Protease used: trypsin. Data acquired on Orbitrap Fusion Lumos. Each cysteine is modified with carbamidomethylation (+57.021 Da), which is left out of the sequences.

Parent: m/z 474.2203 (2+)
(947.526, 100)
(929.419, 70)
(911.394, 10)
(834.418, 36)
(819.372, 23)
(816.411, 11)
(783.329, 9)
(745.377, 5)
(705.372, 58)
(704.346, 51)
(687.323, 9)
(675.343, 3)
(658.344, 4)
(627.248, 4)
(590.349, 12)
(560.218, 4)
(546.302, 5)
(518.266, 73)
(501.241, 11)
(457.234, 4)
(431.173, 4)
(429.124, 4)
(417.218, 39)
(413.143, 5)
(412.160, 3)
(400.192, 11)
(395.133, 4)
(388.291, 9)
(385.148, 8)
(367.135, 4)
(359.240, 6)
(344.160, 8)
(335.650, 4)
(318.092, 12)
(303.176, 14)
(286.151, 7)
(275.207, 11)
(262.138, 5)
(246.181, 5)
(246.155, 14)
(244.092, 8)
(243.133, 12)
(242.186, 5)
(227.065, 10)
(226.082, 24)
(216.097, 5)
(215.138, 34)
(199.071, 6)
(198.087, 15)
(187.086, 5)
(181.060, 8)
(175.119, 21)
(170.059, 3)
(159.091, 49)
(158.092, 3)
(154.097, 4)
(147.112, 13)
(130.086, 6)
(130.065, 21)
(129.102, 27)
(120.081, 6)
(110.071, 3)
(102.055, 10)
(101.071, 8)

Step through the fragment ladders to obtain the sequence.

The precursor ion at m/z 474.2203 carries charge 2+, so its neutral mass is 946.426 Da.

y ladder as read from the C-terminus, with water plus a proton (19.018) as the base:
y1 175.119: +156.101 = R
y2 303.176: +128.057 = Q
y3 417.218: +114.042 = N
y4 518.266: +101.048 = T
y5 704.346: +186.080 = W
y6 819.372: +115.026 = D
From the last y ion to the whole peptide (MH+): 128.06 = Q

Sequence matched: QDWTNQR (theoretical mass 946.426 Da).

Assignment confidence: 0.99
Peak annotations: 101.071 = a_1; 158.092 = y_1-NH3; 159.091 = imm. W; 175.119 = y_1; 216.097 = a_2; 226.082 = b_2-H2O; 227.065 = b_2-NH3; 244.092 = b_2; 286.151 = y_2-NH3; 303.176 = y_2; 344.160 = y_5-NH3 2+; 400.192 = y_3-NH3; 412.160 = b_3-H2O; 413.143 = b_3-NH3; 417.218 = y_3; 501.241 = y_4-NH3; 518.266 = y_4; 627.248 = b_5-H2O; 687.323 = y_5-NH3; 704.346 = y_5; 819.372 = y_6